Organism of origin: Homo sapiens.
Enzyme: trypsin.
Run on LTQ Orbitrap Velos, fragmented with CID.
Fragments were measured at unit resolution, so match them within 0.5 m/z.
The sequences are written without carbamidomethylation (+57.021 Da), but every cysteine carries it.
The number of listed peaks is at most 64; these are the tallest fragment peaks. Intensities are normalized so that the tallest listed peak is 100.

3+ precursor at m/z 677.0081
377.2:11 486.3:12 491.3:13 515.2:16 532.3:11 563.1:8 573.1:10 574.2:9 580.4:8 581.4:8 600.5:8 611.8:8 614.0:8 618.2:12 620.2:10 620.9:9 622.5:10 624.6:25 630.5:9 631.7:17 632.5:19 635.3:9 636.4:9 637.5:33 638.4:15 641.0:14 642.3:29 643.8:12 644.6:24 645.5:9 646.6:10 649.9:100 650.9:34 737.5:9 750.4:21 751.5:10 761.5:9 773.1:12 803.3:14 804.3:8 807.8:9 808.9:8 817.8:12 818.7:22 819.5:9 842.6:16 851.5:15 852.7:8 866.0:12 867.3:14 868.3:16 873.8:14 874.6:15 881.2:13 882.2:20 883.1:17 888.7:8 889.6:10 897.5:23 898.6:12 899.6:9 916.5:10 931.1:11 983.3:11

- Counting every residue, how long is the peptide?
  A total of 16 residues.

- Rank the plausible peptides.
  QHQNTM(+15.99)EDK(+4.03)FIVCLNK(+4.03) (99%)

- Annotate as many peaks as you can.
  y6 = 750.4; y7 = 897.5; y9^2 = 573.1; y12^2 = 761.5; y13^2 = 818.7; y10^2 or y5 = 637.5; y6+i = 751.5; y7+i = 898.6

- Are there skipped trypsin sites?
  No missed cleavages.

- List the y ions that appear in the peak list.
  y6, y7, y9, y12 and y13.